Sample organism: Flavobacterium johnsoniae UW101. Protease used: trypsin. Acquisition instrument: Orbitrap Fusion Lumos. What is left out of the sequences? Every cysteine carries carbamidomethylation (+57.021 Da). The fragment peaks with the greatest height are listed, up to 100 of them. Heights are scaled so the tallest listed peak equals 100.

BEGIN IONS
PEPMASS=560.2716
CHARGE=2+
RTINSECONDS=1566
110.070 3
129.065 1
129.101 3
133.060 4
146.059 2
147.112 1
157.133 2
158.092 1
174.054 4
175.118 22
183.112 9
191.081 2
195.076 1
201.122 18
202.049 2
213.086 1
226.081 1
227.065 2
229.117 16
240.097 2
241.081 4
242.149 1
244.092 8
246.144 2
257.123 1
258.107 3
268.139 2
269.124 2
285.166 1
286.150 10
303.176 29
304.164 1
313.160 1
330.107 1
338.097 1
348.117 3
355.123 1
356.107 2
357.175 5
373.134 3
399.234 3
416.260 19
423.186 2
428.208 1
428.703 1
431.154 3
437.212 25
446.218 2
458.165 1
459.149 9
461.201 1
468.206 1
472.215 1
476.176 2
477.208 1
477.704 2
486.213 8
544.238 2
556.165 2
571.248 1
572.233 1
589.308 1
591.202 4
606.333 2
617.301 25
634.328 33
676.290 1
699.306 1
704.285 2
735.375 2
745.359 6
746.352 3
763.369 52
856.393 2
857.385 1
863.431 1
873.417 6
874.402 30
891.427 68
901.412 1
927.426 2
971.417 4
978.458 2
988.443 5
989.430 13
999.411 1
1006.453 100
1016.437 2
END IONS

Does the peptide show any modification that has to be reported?
Yes, it is modified: dioxidation on W5.

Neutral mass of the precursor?
1118.529 Da [(m/z − 1.00728) × 2].

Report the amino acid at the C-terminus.
The residue is arginine (R).

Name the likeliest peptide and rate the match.
IDQEW[Dioxidation]IQR [fairly high]

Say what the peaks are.
158.092,y1-17
175.118,y1
201.122,a2
229.117,b2
240.097,QE-18 internal
242.149,IQ internal
244.092,DQ internal
258.107,QE internal
285.166,y2-18
286.150,y2-17
303.176,y2
330.107,EW[Dioxidation]-18 internal
348.117,EW[Dioxidation] internal
355.123,DQE-18 internal
357.175,b3
373.134,DQE internal
399.234,y3-17
416.260,y3
437.212,y6-18^2
446.218,y6^2
458.165,QEW[Dioxidation]-18 internal
461.201,EW[Dioxidation]I internal
468.206,b4-18
476.176,QEW[Dioxidation] internal
486.213,b4
591.202,DQEW[Dioxidation] internal
617.301,y4-17
634.328,y4
676.290,a5
704.285,b5
745.359,y5-18
763.369,y5
873.417,y6-18
874.402,y6-17
891.427,y6
988.443,y7-18
989.430,y7-17
1006.453,y7

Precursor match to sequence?
From the calculated m/z, 560.2751, an error of -6.2 ppm follows.

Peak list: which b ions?
b2, b3, b4 and b5.

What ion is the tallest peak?
Ion: y7. m/z: 1006.453. Corresponds to the last 7 residues (DQEWIQR), charge 1+.